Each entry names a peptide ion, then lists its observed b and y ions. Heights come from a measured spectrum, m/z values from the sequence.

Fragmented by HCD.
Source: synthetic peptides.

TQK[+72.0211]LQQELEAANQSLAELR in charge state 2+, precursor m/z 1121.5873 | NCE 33
175.119;60 = y1
230.114;34 = b2
288.203;55 = y2
417.246;14 = y3
430.230;100 = b3
488.283;18 = y4
688.399;20 = y6
816.457;21 = y7
930.500;27 = y8
1001.537;58 = y9
1041.557;18 = b8
1072.575;70 = y10
1170.600;28 = b9
1201.617;48 = y11
1314.701;51 = y12
1443.744;19 = y13
1554.776;17 = b13
1571.802;35 = y14
1699.861;25 = y15
1812.945;17 = y16

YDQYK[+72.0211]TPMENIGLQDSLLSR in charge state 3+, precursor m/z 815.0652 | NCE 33
175.119;21 = y1
262.151;6 = y2
279.098;5 = b2
375.235;10 = y3
407.156;10 = b3
488.319;3 = y4
570.219;2 = b4
575.351;26 = y5
690.378;17 = y6
770.336;5 = b5
818.437;20 = y7
871.383;7 = b6
931.521;10 = y8
988.542;100 = y9
1101.626;5 = y10
1140.562;2 = y19²⁺
1215.669;7 = y11
1228.519;3 = b9
1344.712;3 = y12
1572.805;2 = y14

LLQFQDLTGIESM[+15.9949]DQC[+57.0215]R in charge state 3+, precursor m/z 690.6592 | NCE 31
175.119;72 = y1
227.175;61 = b2
355.234;25 = b3
406.655;1 = y6²⁺
502.302;13 = b4
606.753;100 = y10²⁺
745.388;34 = b6
858.472;11 = b7
978.943;2 = y16²⁺
1016.541;17 = b9
1054.429;4 = y8
1111.451;6 = y9
1258.668;2 = b11

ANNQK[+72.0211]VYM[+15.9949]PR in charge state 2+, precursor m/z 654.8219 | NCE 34
175.119;14 = y1
186.087;33 = b2
272.172;56 = y2
300.130;15 = b3
419.207;32 = y3
428.189;16 = b4
441.231;4 = y6²⁺
582.270;100 = y4
628.305;8 = b5
681.339;85 = y5
881.455;56 = y6
1009.514;16 = y7
1123.556;11 = y8

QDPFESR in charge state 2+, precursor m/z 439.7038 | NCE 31
175.119;46 = y1
244.093;16 = b2
262.151;36 = y2
269.635;1 = y4²⁺
318.161;66 = y5²⁺
341.146;3 = b3
375.674;2 = y6²⁺
391.194;24 = y3
538.262;23 = y4
635.315;100 = y5
704.289;1 = b6
750.342;4 = y6

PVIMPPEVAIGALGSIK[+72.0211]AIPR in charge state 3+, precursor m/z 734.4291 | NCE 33
175.119;12 = y1
197.128;14 = b2
272.172;57 = y2
310.213;15 = b3
385.250;15 = y6²⁺
385.256;15 = y3
441.253;8 = b4
456.293;18 = y4
635.359;3 = b6
656.409;25 = y5
764.401;29 = b7
769.493;11 = y6
856.525;19 = y7
863.470;20 = b8
881.017;4 = y17²⁺
913.547;100 = y8
934.507;51 = b9
1026.631;27 = y9
1047.591;4 = b10
1097.668;10 = y10
1104.612;9 = b11
1154.689;30 = y11
1175.649;12 = b12

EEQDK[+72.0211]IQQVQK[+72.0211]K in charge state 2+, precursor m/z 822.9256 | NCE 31
147.113;61 = y1
259.092;11 = b2
347.229;71 = y2
387.151;18 = b3
475.287;55 = y3
536.251;4 = b8²⁺
572.340;5 = y8²⁺
574.356;65 = y4
702.294;41 = b5
702.414;24 = y5
758.404;65 = y11²⁺
815.378;13 = b6
830.473;100 = y6
943.557;49 = y7
1071.495;3 = b8
1143.673;16 = y8
1170.564;13 = b9
1258.700;15 = y9

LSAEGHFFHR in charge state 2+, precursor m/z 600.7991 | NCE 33
175.119;66 = y1
201.123;31 = b2
312.178;18 = y2
372.190;31 = y5²⁺
400.701;58 = y6²⁺
401.203;17 = b4
458.225;24 = b5
459.246;47 = y3
465.222;20 = y7²⁺
500.741;62 = y8²⁺
544.257;100 = y9²⁺
595.283;23 = b6
606.315;63 = y4
929.438;18 = y7
1000.475;43 = y8
1087.507;36 = y9

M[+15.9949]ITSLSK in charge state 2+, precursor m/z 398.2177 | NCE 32
147.113;100 = y1
217.634;1 = y4²⁺
234.145;61 = y2
261.127;9 = b2
347.229;18 = y3
362.174;14 = b3
434.261;21 = y4
449.206;2 = b4
535.309;88 = y5
648.393;27 = y6
649.323;2 = b6

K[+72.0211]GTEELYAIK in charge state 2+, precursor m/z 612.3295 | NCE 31
147.113;100 = y1
258.145;73 = b2
260.197;53 = y2
331.234;47 = y3
359.193;50 = b3
365.685;1 = b6²⁺
447.216;3 = b7²⁺
482.735;1 = b8²⁺
483.761;2 = y8²⁺
488.235;9 = b4
494.297;36 = y4
512.271;5 = y9²⁺
607.381;17 = y5
617.278;4 = b5
730.362;22 = b6
736.424;29 = y6
865.467;31 = y7
893.425;10 = b7
964.462;15 = b8
966.514;50 = y8
1023.536;83 = y9
1077.546;1 = b9

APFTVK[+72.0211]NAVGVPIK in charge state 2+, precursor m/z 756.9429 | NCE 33
147.113;20 = y1
169.097;28 = b2
260.197;7 = y2
316.166;10 = b3
357.250;100 = y3
415.724;1 = b7²⁺
417.213;15 = b4
451.243;3 = b8²⁺
456.318;6 = y4
513.340;22 = y5
516.282;5 = b5
612.408;10 = y6
683.445;7 = y7
716.398;4 = b6
721.424;11 = y13²⁺
797.488;21 = y8
830.441;8 = b7
901.478;6 = b8
997.604;42 = y9
1000.546;3 = b9
1057.568;7 = b10
1096.672;23 = y10
1156.636;6 = b11
1197.720;31 = y11
1344.789;17 = y12